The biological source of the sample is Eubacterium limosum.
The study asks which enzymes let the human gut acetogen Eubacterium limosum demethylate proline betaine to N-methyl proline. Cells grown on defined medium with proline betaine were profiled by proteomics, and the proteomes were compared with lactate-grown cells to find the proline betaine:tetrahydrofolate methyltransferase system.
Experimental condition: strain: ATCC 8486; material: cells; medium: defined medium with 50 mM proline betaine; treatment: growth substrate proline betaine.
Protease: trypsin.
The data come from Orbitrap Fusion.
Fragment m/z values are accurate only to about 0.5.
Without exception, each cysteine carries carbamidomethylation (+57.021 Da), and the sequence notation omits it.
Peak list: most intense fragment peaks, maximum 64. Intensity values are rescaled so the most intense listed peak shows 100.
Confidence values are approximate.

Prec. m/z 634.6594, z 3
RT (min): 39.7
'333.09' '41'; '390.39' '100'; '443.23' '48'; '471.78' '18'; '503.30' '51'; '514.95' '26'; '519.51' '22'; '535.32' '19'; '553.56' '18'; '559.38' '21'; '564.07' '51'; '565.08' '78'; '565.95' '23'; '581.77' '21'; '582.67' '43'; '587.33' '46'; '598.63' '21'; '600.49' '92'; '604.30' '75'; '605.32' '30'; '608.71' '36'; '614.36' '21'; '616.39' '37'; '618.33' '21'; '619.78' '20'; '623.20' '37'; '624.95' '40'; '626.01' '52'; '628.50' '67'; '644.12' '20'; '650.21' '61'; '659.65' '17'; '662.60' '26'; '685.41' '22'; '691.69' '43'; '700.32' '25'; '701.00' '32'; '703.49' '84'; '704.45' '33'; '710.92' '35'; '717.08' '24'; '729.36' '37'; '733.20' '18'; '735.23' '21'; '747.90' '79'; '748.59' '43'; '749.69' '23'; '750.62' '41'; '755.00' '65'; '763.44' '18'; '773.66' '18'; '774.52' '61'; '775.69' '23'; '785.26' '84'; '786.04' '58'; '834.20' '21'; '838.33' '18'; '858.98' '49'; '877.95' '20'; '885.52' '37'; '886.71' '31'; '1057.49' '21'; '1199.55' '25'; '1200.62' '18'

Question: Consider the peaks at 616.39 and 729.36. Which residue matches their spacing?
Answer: The match is leucine or isoleucine (L/I): gap 112.97, residue mass 113.08.

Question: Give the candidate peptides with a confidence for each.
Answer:
1) INECVIGVGDAAVTLGGEK	0.99

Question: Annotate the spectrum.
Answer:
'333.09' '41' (y(3)); '390.39' '100' (y(4)); '443.23' '48' (n/a); '471.78' '18' (b(9)^2 or y(10)-H2O^2); '503.30' '51' (y(5)); '514.95' '26' (n/a); '519.51' '22' (n/a); '535.32' '19' (n/a); '553.56' '18' (n/a); '559.38' '21' (n/a); '564.07' '51' (n/a); '565.08' '78' (b(11)^2); '565.95' '23' (n/a); '581.77' '21' (n/a); '582.67' '43' (n/a); '587.33' '46' (y(13)^2); '598.63' '21' (n/a); '600.49' '92' (b(12)^2); '604.30' '75' (y(6)); '605.32' '30' (y(6) isotope); '608.71' '36' (n/a); '614.36' '21' (n/a); '616.39' '37' (b(5)); '618.33' '21' (n/a); '619.78' '20' (n/a); '623.20' '37' (n/a); '624.95' '40' (n/a); '626.01' '52' (n/a); '628.50' '67' (n/a); '644.12' '20' (y(14)^2); '650.21' '61' (b(13)^2); '659.65' '17' (n/a); '662.60' '26' (n/a); '685.41' '22' (y(7)-H2O); '691.69' '43' (n/a); '700.32' '25' (b(14)^2); '701.00' '32' (n/a); '703.49' '84' (y(7)); '704.45' '33' (y(7) isotope); '710.92' '35' (n/a); '717.08' '24' (n/a); '729.36' '37' (b(6)); '733.20' '18' (n/a); '735.23' '21' (n/a); '747.90' '79' (n/a); '748.59' '43' (n/a); '749.69' '23' (n/a); '750.62' '41' (n/a); '755.00' '65' (n/a); '763.44' '18' (n/a); '773.66' '18' (y(16)^2); '774.52' '61' (y(8)); '775.69' '23' (y(8) isotope); '785.26' '84' (b(16)^2); '786.04' '58' (n/a); '834.20' '21' (n/a); '838.33' '18' (y(17)^2); '858.98' '49' (n/a); '877.95' '20' (n/a); '885.52' '37' (b(8)); '886.71' '31' (n/a); '1057.49' '21' (b(10)); '1199.55' '25' (b(12)); '1200.62' '18' (b(12) isotope)

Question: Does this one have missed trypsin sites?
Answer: No missed cleavages.